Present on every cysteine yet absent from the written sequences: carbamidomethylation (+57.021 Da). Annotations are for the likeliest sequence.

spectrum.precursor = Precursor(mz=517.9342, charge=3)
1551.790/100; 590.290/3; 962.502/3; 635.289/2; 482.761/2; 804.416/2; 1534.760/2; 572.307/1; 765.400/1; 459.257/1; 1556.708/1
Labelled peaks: 1551.790 is prec, 590.290 is y5, 962.502 is b7, 635.289 is b5, 804.416 is y6, 572.307 is y9(2+), 459.257 is y7(2+)
Suggested sequence: HRDPELK[hydroxyisobutyryl]SQAER
Probability correct: 0.40
Alternatives: anything else 0.60

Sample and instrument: organism=Mus musculus. Recorded for this sample: material: kidney. Digested with trypsin. The instrument used was timsTOF Pro. Processing: isotope clusters collapsed and converted to charge 1; other peaks left as measured.